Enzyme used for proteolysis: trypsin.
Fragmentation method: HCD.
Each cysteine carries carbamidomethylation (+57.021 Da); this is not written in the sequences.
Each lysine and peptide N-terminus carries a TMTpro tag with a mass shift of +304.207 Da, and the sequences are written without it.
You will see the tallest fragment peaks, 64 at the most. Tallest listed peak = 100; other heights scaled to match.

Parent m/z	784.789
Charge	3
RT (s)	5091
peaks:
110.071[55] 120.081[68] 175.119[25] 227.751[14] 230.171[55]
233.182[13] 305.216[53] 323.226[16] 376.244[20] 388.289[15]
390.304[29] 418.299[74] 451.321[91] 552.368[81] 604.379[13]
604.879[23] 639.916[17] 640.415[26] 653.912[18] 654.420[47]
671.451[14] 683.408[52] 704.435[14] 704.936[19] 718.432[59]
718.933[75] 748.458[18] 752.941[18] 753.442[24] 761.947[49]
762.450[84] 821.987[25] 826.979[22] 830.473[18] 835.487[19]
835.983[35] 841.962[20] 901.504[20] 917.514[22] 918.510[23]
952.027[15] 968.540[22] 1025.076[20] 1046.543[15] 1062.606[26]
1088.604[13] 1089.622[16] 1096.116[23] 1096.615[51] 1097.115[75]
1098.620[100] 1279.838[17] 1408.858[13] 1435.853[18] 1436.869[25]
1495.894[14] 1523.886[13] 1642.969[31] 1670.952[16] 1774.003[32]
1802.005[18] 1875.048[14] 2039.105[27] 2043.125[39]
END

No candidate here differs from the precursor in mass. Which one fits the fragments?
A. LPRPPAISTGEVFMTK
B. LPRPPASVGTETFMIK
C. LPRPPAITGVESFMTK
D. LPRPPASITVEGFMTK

Candidate C, LPRPPAITGVESFMTK.

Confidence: 0.99
Interpreted peaks:
451.321	y1
552.368	y2
683.408	y3
830.473	y4
917.514	y5
1046.543	y6
418.299	b1
671.451	b3
604.379	b9++
653.912	b10++
1435.853	b11
718.432	b11++
761.947	b12++
835.487	b13++
654.420	b3-NH3
376.244	b4-NH3++
752.941	b12-H2O++
753.442	b12-NH3++
826.979	b13-NH3++
390.304	a1
120.081	imm(F)
305.216	whole tag
718.933	b11++ isotope
762.450	b12++ isotope
835.983	b13++ isotope
918.510	y5 isotope